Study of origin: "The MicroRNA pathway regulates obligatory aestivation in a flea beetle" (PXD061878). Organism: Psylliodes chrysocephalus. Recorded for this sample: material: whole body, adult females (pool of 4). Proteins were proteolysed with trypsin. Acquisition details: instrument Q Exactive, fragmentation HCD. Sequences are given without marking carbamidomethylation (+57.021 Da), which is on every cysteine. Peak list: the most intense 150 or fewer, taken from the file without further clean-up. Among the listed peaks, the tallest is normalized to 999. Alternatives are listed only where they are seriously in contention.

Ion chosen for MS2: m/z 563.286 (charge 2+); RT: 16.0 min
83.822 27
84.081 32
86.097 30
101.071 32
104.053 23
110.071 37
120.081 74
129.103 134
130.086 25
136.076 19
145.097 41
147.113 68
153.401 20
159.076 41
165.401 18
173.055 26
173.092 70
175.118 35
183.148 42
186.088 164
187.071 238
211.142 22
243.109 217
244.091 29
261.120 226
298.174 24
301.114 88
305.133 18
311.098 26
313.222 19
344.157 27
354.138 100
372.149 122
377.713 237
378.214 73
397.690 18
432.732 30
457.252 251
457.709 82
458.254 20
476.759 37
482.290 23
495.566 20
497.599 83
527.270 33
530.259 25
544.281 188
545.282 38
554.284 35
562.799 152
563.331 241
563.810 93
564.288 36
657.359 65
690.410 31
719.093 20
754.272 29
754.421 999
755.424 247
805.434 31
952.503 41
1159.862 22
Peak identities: y1 = 175.12 | y4 = 457.25 | y5 = 544.28 | y6 = 657.36 | y7 = 754.42 | y7 2+ = 377.71 | b2 = 187.07 | b3 = 244.09 | b4 = 372.15 | y8-H2O 2+ = 432.73 | b4-H2O = 354.14 | a2 = 159.08 | a4 = 344.16 | precursor-H2O 2+ = 554.28 | internal-DG = 173.06 | internal-PL-CO = 183.15 | internal-GQ = 186.09 | internal-PL = 211.14 | internal-PLS = 298.17 | internal-DGQ = 301.11 | imm(L/I) = 86.10 | imm(Q) = 101.07 | y7 2+ isotope = 378.21 | y4 isotope = 458.25 | y5 isotope = 545.28 | y7 isotope = 755.42
Interpretation: ADGQPLSPGQR (0.99)
PTMs: none; Formula: C46H76N16O17; Calculated mass: 1124.5574 Da; Intensity explained: 60%; Bond coverage: 7 of 10; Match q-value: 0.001; Source protein: Basement membrane-specific heparan sulfate proteoglycan core protein (PSYICH_LOCUS13547, A0A9P0D2X8); Location: 2595-2605